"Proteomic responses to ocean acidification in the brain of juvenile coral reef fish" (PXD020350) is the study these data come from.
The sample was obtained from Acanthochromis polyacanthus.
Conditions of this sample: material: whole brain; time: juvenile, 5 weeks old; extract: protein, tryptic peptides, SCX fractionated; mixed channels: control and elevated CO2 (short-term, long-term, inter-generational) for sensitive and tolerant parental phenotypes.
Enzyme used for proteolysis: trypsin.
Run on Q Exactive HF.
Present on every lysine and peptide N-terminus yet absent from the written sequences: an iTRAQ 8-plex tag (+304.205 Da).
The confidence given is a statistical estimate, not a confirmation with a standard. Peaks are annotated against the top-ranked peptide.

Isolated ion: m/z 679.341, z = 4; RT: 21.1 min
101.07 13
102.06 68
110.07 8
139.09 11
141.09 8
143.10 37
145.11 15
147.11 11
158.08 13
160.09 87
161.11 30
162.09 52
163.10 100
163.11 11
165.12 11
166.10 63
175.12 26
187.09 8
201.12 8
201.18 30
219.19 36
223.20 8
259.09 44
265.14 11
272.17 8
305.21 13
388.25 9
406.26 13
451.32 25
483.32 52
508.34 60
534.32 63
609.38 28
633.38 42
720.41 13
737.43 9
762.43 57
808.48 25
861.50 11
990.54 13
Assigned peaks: y1 at 451.32, y2 at 508.34, y3 at 609.38, y4 at 737.43, y5 at 808.48, b1 at 406.26, b2 at 534.32, b3 at 633.38, b4 at 762.43, b5 at 861.50, b6 at 990.54, y4-17 at 720.41, imm Q at 101.07, imm E at 102.06, cleaved tag at 305.21
Likeliest peptide: TQVEVEN[Deamidated]GEEEEEVAQTGK [85%]; another sequence or form [15%]
Mods: deamidation on N7
Elemental formula: C99[13C]14H184N28[15N]2O46
Explained intensity: 39%
Protein match: Lamin B2 (A0A3Q1FU67)
Location: 550-568
Species: Acanthochromis polyacanthus
Measured neutral mass: 2713.335 Da
Residues whose order the peaks leave open: N7-V14